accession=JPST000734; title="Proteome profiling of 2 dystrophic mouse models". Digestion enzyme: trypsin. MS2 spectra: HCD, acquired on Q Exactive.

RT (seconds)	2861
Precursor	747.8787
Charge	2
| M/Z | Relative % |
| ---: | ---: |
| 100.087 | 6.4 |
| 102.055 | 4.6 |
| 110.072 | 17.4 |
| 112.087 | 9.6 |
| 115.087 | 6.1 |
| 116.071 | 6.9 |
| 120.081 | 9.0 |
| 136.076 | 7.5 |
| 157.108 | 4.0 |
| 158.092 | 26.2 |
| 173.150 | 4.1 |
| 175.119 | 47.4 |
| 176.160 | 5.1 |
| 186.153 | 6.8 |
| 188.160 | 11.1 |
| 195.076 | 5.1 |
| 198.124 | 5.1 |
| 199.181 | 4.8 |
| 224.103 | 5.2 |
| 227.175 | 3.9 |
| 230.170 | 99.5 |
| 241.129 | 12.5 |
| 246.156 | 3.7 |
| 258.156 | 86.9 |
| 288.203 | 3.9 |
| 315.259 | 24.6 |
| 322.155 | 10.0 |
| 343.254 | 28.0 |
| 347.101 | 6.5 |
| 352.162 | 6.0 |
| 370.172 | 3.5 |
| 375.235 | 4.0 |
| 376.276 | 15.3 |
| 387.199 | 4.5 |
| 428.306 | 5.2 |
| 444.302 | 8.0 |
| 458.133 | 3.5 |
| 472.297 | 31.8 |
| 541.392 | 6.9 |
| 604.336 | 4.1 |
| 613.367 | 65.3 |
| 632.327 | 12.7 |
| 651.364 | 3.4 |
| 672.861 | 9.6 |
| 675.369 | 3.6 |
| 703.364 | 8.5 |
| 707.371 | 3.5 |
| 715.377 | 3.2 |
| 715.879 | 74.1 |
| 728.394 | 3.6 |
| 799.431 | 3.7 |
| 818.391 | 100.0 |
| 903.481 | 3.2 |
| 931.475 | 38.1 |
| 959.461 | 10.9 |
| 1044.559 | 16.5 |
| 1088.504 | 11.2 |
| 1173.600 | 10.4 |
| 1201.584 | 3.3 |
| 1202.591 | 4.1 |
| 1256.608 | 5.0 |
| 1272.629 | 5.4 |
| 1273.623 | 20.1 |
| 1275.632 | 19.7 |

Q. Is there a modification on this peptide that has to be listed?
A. Yes, record a TMT 6/10/11-plex tag on the N-terminus, carbamidomethylation on C3 and oxidation on M9.

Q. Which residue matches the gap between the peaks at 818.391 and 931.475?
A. The difference is 113.084, which corresponds to leucine or isoleucine (L/I), residue mass 113.084.

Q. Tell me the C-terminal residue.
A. That is arginine (R).

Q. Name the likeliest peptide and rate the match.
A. (tmt)-LEC(cam)ADLLEM(ox)R
Posterior probability: 99%
Close rivals: none

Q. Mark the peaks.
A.
- 175.119: y1
- 322.155: y2
- 343.254: b1
- 472.297: b2
- 632.327: b3
- 703.364: b4
- 818.391: b5
- 931.475: b6
- 1044.559: b7
- 1173.600: b8
- 157.108: y1-18
- 158.092: y1-17
- 258.156: y2-64
- 387.199: y3-64
- 613.367: y5-64
- 728.394: y6-64
- 799.431: y7-64
- 959.461: y8-64
- 1088.504: y9-64
- 315.259: a1
- 444.302: a2
- 604.336: a3
- 675.369: a4
- 903.481: a6
- 715.879: prec-64(2+)
- 347.101: C(cam)AD internal
- 102.055: imm E
- 112.087: imm R-17
- 230.170: whole tag